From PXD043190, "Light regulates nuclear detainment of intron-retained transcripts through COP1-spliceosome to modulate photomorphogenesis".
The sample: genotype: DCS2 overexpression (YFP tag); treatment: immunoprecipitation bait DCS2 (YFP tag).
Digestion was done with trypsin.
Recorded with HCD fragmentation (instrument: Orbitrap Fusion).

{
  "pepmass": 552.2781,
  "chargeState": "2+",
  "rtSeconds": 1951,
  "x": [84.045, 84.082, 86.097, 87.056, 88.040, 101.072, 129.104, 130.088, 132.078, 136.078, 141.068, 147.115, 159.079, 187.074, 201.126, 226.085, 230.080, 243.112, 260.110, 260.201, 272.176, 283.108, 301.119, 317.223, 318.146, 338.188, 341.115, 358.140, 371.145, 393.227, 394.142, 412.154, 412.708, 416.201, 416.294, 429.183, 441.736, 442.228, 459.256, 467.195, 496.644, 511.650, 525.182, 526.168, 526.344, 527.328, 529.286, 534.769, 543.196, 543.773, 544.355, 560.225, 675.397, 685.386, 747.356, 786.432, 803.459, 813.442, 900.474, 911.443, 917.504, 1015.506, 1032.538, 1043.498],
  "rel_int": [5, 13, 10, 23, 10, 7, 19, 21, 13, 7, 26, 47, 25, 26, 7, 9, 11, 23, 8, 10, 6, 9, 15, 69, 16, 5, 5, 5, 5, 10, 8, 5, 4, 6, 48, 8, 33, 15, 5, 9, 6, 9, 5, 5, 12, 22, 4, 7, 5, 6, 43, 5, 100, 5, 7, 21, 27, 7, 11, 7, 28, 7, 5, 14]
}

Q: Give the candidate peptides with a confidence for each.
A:
* ADNQMQVGIK | confident

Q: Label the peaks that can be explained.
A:
m/z 147.12: y1+
m/z 260.20: y2+
m/z 317.22: y3+
m/z 416.29: y4+
m/z 544.36: y5+
m/z 675.40: y6+
m/z 803.46: y7+
m/z 917.50: y8+
m/z 459.26: y8++
m/z 1032.54: y9+
m/z 187.07: b2+
m/z 301.12: b3+
m/z 429.18: b4+
m/z 560.23: b5+
m/z 129.10: y1-H2O+
m/z 130.09: y1-NH3+
m/z 527.33: y5-NH3+
m/z 786.43: y7-NH3+
m/z 900.47: y8-NH3+
m/z 1015.51: y9-NH3+
m/z 283.11: b3-H2O+
m/z 412.15: b4-NH3+
m/z 543.20: b5-NH3+
m/z 159.08: a2+
m/z 543.77: precursor-NH3++
m/z 230.08: int(DN)
m/z 243.11: int(NQ)
m/z 260.11: int(QM)
m/z 358.14: int(DNQ)
m/z 416.20: int(MQVG)
m/z 84.05: Q-NH3 immonium
m/z 84.08: K-NH3 immonium
m/z 86.10: L/I immonium
m/z 87.06: N immonium
m/z 88.04: D immonium
m/z 101.07: Q immonium

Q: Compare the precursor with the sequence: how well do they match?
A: The expected m/z is 552.2793, making the error -2.2 ppm.